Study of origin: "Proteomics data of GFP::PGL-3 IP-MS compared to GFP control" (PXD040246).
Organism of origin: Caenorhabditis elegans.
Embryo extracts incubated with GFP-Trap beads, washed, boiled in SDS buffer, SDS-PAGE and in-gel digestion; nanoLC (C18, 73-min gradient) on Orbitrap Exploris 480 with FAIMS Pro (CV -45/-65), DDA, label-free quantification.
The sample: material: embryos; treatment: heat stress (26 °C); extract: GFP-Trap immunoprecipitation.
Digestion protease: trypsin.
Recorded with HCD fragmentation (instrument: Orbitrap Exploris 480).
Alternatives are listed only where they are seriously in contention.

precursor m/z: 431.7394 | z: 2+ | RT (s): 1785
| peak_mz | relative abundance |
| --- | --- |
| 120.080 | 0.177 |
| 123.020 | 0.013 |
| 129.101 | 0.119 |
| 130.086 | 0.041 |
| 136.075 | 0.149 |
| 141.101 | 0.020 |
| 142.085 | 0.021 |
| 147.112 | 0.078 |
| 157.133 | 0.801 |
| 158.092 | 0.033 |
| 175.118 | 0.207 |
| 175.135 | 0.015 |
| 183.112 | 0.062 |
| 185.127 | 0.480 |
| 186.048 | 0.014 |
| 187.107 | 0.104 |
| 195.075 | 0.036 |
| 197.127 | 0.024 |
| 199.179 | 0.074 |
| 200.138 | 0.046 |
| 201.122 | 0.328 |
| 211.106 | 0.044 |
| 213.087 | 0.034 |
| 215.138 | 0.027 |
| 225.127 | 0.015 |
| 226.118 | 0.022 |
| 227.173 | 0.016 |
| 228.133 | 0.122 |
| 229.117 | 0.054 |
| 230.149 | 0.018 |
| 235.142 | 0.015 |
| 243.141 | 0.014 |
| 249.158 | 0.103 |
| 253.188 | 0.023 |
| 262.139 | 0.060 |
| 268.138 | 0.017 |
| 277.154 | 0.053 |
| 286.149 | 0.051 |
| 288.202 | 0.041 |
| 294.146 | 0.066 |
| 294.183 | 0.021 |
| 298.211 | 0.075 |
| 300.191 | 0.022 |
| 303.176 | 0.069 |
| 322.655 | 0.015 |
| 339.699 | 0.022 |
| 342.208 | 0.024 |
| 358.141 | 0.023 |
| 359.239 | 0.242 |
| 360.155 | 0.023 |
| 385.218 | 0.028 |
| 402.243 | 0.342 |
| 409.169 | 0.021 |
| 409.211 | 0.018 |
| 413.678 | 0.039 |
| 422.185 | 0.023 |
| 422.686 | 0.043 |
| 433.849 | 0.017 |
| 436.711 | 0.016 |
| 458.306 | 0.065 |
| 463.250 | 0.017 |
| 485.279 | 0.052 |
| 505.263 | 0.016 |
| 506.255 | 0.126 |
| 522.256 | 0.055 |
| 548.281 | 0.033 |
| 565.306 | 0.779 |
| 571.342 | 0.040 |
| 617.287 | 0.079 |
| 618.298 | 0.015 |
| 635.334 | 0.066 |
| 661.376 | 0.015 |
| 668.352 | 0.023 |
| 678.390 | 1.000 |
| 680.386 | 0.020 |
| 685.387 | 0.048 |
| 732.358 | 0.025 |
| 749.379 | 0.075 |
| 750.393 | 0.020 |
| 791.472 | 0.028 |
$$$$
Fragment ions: 147.112 = y1 +K, 294.146 = y2 +M[Oxidation], 409.169 = y3 +D, 522.256 = y4 +L, 635.334 = y5 +I, 749.379 = y6 +N, 228.133 = b2 +IN, 129.101 = y1-H2O, 130.086 = y1-NH3, 230.149 = y2-CH4SO, 571.342 = y5-CH4SO, 685.387 = y6-CH4SO, 732.358 = y6-NH3, 211.106 = b2-NH3, 200.138 = a2
Candidates, best first:
1. INILDM[Oxidation]K (0.90)
Elemental formula: C37H67N9O12S | Monoisotopic mass: 861.4630 Da | Precursor error: +1.5 ppm | Bonds covered: 6 of 6 | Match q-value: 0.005 | Organism: Caenorhabditis elegans | Neutral mass: 861.464 Da